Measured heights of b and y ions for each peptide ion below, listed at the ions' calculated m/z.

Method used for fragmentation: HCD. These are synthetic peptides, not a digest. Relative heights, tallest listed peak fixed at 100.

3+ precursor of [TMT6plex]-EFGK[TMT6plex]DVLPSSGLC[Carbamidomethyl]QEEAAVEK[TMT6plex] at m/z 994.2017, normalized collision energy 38
(359.213 16)[b1] (376.276 42)[y1] (460.784 3)[b4^2]
(505.318 39)[y2] (518.297 100)[b5^2] (563.303 2)[b3]
(567.832 39)[b6^2] (604.387 24)[y3] (624.374 40)[b7^2]
(672.900 3)[b8^2] (675.424 22)[y4] (716.416 5)[b9^2]
(746.461 20)[y5] (759.932 3)[b10^2] (788.443 11)[b11^2]
(844.985 6)[b12^2] (867.432 1)[y14^2] (875.504 11)[y6]
(920.561 2)[b4] (925.000 3)[b13^2] (989.029 1)[b14^2]
(1004.546 8)[y7] (1035.588 15)[b5] (1053.551 2)[b15^2]
(1118.072 2)[b16^2] (1132.605 3)[y8] (1134.656 9)[b6]
(1153.591 1)[b17^2] (1247.740 11)[b7] (1292.635 3)[y9]

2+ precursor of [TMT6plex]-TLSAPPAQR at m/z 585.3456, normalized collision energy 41
(175.119 71)[y1] (303.178 7)[y2] (331.218 42)[b1]
(374.215 3)[y3] (444.302 20)[b2] (471.267 7)[y4]
(531.334 55)[b3] (568.320 45)[y5] (602.371 100)[b4]
(639.357 14)[y6] (699.424 6)[b5] (726.389 27)[y7]
(839.473 24)[y8] (867.514 6)[b7]

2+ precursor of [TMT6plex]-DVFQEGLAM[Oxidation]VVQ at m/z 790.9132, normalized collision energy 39
(147.076 39)[y1] (246.145 21)[y2] (345.197 17)[b1]
(444.266 12)[b2] (591.334 28)[b3] (719.393 32)[b4]
(848.435 22)[b5] (905.457 100)[b6] (1018.541 29)[b7]
(1089.578 25)[b8] (1236.629 6)[y11] (1434.750 3)[b11]

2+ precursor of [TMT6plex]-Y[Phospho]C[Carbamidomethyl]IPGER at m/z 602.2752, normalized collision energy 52
(175.119 100)[y1] (304.162 9)[y2] (361.183 6)[y3]
(366.179 2)[y6^2] (458.236 43)[y4] (473.200 64)[b1]
(571.320 4)[y5] (633.231 37)[b2] (731.350 2)[y6]
(746.315 5)[b3]

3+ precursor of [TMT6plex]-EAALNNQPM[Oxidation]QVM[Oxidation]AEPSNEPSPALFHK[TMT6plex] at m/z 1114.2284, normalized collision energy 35
(257.171 3)[y2^2] (359.213 10)[b1] (376.276 27)[y1]
(430.250 13)[b2] (471.292 14)[y6^2] (501.287 26)[b3]
(513.335 39)[y2] (563.335 10)[y8^2] (614.371 29)[b4]
(660.403 29)[y3] (728.414 27)[b5] (773.487 12)[y4]
(776.920 13)[y12^2] (841.441 3)[y13^2] (842.457 30)[b6]
(844.524 6)[y5] (941.577 30)[y6] (970.516 100)[b7]
(1028.609 8)[y7] (1125.662 63)[y8] (1214.604 8)[b9]
(1254.704 6)[y9] (1342.662 9)[b10] (1368.747 6)[y10]
(1441.731 4)[b11] (1455.779 5)[y11] (1552.832 43)[y12]
(1752.912 4)[y14]

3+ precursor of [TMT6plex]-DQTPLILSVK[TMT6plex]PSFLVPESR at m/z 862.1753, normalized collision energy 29
(262.151 50)[y2] (488.246 33)[y4] (574.303 33)[b3]
(694.909 17)[y10^2] (777.487 100)[b10^2] (784.440 17)[b5]
(787.959 17)[y12^2] (897.524 17)[b6] (999.606 17)[b14^2]
(1006.111 33)[y16^2] (1031.552 67)[y9] (1049.140 50)[b15^2]
(1162.188 33)[b17^2]

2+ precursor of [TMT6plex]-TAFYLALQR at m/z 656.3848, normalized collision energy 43
(175.119 84)[y1] (303.178 13)[y2] (331.218 33)[b1]
(402.255 38)[b2] (416.262 10)[y3] (487.299 12)[y4]
(549.323 75)[b3] (600.383 12)[y5] (712.387 100)[b4]
(763.446 13)[y6] (825.471 51)[b5] (896.508 44)[b6]
(910.515 10)[y7] (981.552 20)[y8] (1009.592 4)[b7]

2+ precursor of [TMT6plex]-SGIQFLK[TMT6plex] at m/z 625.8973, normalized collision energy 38
(317.202 41)[b1] (374.224 58)[b2] (376.276 100)[y1]
(487.308 60)[b3] (489.360 47)[y2] (615.366 78)[b4]
(636.428 47)[y3] (762.435 41)[b5] (764.487 28)[y4]
(875.519 20)[b6] (877.571 5)[y5] (934.592 15)[y6]

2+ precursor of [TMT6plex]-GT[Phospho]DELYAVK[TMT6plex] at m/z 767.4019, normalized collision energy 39
(287.192 14)[b1] (376.276 100)[y1] (468.206 5)[b2]
(475.344 27)[y2] (546.381 31)[y3] (583.233 8)[b3]
(709.445 24)[y4] (712.275 9)[b4] (822.529 11)[y5]
(825.359 6)[b5] (951.571 13)[y6] (988.423 4)[b6]
(1066.598 10)[y7]

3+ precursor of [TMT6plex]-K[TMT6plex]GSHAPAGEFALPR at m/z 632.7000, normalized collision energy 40
(175.119 40)[y1] (272.172 25)[y2] (322.728 6)[b2^2]
(366.244 25)[b3^2] (385.256 5)[y3] (434.774 87)[b4^2]
(456.293 39)[y4] (470.292 45)[b5^2] (479.261 3)[y9^2]
(518.819 4)[b6^2] (554.337 7)[b7^2] (582.848 11)[b8^2]
(587.428 6)[b1] (603.361 27)[y5] (644.450 5)[b2]
(647.369 36)[b9^2] (720.904 18)[b10^2] (731.482 12)[b3]
(732.404 5)[y6] (756.422 9)[b11^2] (789.425 24)[y7]
(860.462 32)[y8] (861.491 16)[b13^2] (868.541 16)[b4]
(939.578 10)[b5] (957.515 100)[y9] (1028.552 25)[y10]
(1165.611 6)[y11] (1252.643 2)[y12] (1309.665 8)[y13]

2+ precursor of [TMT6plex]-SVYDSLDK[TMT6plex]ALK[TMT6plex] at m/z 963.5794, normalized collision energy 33
(317.202 21)[b1] (376.276 83)[y1] (416.271 27)[b2]
(489.360 28)[y2] (560.397 19)[y3] (579.334 16)[b3]
(616.903 100)[y7^2] (694.361 92)[b4] (719.403 14)[b9^2]
(775.945 36)[b10^2] (894.477 12)[b6] (917.655 74)[y4]
(1009.504 63)[b7] (1232.798 55)[y7] (1347.825 12)[y8]

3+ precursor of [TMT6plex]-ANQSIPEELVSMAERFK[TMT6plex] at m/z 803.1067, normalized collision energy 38
(301.207 28)[b1] (340.226 20)[y3^2] (376.276 20)[y1]
(415.250 15)[b2] (523.344 17)[y2] (543.309 23)[b3]
(549.302 7)[y7^2] (598.837 4)[y8^2] (630.341 62)[b4]
(655.379 21)[y9^2] (679.445 6)[y3] (719.900 10)[y10^2]
(743.425 100)[b5] (784.421 4)[y11^2] (808.488 4)[y4]
(832.948 63)[y12^2] (879.525 7)[y5] (889.490 8)[y13^2]
(933.006 6)[y14^2] (942.988 4)[b15^2] (969.520 9)[b7]
(1010.565 4)[y6] (1054.056 7)[y16^2] (1097.598 17)[y7]
(1098.563 25)[b8] (1196.666 7)[y8] (1211.647 5)[b9]
(1310.715 5)[b10] (1664.888 10)[y12]

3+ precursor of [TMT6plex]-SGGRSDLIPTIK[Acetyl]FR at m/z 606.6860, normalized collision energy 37
(175.119 9)[y1] (294.177 6)[b4^2] (322.187 2)[y2]
(337.693 1)[b5^2] (395.206 84)[b6^2] (402.242 7)[y6^2]
(431.245 1)[b3] (451.748 12)[b7^2] (492.293 3)[y3]
(508.290 14)[b8^2] (556.817 1)[b9^2] (605.377 4)[y4]
(607.341 100)[b10^2] (663.883 6)[b11^2] (706.425 5)[y5]
(748.935 6)[b12^2] (751.428 1)[y13^2] (789.405 1)[b6]
(803.477 35)[y6] (822.470 3)[b13^2] (902.489 2)[b7]
(916.561 3)[y7] (1015.573 3)[b8] (1029.646 15)[y8]
(1231.704 2)[y10]

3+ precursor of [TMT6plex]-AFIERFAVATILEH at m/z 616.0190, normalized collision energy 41
(156.077 100)[y1] (285.119 7)[y2] (301.207 5)[b1]
(398.203 3)[y3] (423.755 3)[b5^2] (448.276 6)[b2]
(532.808 6)[b7^2] (561.360 6)[b3] (582.342 5)[b8^2]
(617.861 19)[b9^2] (668.385 40)[b10^2] (690.402 6)[b4]
(724.927 10)[b11^2] (781.469 5)[b12^2] (845.990 6)[b13^2]
(1335.762 6)[b10]